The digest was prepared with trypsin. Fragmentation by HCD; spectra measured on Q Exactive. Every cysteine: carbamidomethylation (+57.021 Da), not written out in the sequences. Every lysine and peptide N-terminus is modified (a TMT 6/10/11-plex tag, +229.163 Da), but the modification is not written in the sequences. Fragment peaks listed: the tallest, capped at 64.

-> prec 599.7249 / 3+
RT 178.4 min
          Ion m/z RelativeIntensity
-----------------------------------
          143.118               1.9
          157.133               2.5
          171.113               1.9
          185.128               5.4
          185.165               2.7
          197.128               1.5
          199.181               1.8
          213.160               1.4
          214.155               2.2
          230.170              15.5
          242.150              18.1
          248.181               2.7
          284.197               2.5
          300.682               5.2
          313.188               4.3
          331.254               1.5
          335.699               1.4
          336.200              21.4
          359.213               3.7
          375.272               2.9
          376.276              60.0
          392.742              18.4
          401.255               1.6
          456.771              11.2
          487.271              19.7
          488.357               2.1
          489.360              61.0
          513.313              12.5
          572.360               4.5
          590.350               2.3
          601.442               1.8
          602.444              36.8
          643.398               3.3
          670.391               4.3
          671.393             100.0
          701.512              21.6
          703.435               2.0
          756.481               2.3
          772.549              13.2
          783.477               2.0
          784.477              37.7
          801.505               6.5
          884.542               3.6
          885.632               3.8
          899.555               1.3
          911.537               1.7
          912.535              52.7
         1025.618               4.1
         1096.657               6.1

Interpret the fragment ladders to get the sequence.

Precursor m/z = 599.7249, charge = 3+, neutral mass = 1796.153 Da.

We read the y series from the C-terminus, starting from water plus a proton (19.018):
y1 376.276: +357.258 = K(+229.16)
y2 489.360: +113.084 = L/I
y3 602.444: +113.084 = L/I
y4 701.512: +99.068 = V
y5 772.549: +71.037 = A
y6 885.632: +113.083 = L/I
Last y ion to MH+: 911.53 = an unread stretch

b ladder, starting at 1.007 for a proton, read from the N-terminus:
b1 359.213: +358.206 = E with the terminal +229.16
b2 487.271: +128.058 = Q
b4 671.393: +184.122 = tentatively A + L/I, order unknown
b5 784.477: +113.084 = L/I
b6 912.535: +128.058 = Q
b7 1025.618: +113.083 = L/I
b8 1096.657: +71.039 = A

Combined: EQ[gap 184.122]LQLAVLLK. These steps give only the mass of each gap. I and L are not distinguished.

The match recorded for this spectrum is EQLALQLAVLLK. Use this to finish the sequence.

- LA: calculated 184.121, observed 184.122
Its calculated mass is 1796.154 Da, and the precursor gives 1796.153.

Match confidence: confident
Fragment matches: y(1) (376.28), y(2) (489.36), y(3) (602.44), y(4) (701.51), y(5) (772.55), y(6) (885.63), b(1) (359.21), b(2) (487.27), b(4) (671.39), b(5) (784.48), b(6) (912.54), b(7) (1025.62), b(8) (1096.66), a(3) (572.36), a(4) (643.40), a(5) (756.48), a(6) (884.54), internal AV-CO (143.12), internal LA-CO (157.13), internal AV (171.11), internal LA (185.13), internal VL-CO (185.17), internal VL (213.16), internal QL-CO (214.16), internal QL (242.15), internal LAV (284.20), internal QLA (313.19), intact tag (230.17)